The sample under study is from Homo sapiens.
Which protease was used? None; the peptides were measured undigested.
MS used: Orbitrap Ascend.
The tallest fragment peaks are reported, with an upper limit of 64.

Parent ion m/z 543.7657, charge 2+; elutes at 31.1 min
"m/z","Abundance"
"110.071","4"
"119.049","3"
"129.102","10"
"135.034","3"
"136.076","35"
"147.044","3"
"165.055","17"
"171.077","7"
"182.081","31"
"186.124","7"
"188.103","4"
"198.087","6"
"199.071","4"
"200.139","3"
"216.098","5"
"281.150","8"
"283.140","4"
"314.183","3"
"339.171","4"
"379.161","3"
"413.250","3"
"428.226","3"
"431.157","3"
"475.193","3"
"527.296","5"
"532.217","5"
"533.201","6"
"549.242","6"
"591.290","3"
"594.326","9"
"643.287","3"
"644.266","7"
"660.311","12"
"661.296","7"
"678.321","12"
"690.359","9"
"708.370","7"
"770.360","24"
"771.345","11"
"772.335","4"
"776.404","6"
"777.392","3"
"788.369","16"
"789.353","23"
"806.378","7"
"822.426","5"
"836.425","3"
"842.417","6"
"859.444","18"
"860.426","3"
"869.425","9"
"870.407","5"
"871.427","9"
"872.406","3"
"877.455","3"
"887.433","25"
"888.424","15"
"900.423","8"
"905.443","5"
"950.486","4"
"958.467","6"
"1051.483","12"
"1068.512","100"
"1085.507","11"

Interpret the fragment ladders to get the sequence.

Precursor m/z = 543.7657, charge = 2+, neutral mass = 1085.517 Da.

y ions in order from the C-terminus, measured from water plus a proton (19.018):
y1 182.081: +163.063 = Y
y2 281.150: +99.069 = V
y? 594.326: +313.176 = an open gap
y? 708.370: +114.044 = N
y? 871.427: +163.057 = Y
y? 958.467: +87.040 = S
From the final y ion to the full peptide (MH+): 128.06 = Q

b series, read from the N-terminus, beginning at a proton (1.007):
b2 216.098: +215.091 = a gap, perhaps N + T, or Q + S
b3 379.161: +163.063 = Y
b? 678.321: +299.160 = a gap, perhaps L/I + W
b? 806.378: +128.057 = Q
b? 905.443: +99.065 = V
Step from the last b ion to MH+ less water: 163.07 = Y

From b 678.321, y 594.326 and the neutral mass: 185.12 = a gap, perhaps G + K

These singly charged ions give only part of the sequence: QSYN[185.12]QVY.

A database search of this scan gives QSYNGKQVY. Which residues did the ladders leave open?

185.12: GK, 185.116 by calculation
Total: 1085.514 Da calculated, 1085.517 Da from the precursor.

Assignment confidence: secure
Annotation: 136.076 imm Y, 182.081 y(1)+, 186.124 int GK, 188.103 a(2)+, 198.087 b(2)-H2O+, 199.071 b(2)-NH3+, 216.098 b(2)+, 281.150 y(2)+, 314.183 int GKQ, 379.161 b(3)+, 413.250 int GKQV, 428.226 int NGKQ, 475.193 b(4)-H2O+, 532.217 b(5)-H2O+, 533.201 b(5)-NH3+, 594.326 y(5)+, 660.311 b(6)-H2O+, 661.296 b(6)-NH3+, 678.321 b(6)+, 708.370 y(6)+, 788.369 b(7)-H2O+, 789.353 b(7)-NH3+, 806.378 b(7)+, 871.427 y(7)+, 877.455 a(8)+, 887.433 b(8)-H2O+, 888.424 b(8)-NH3+, 905.443 b(8)+, 958.467 y(8)+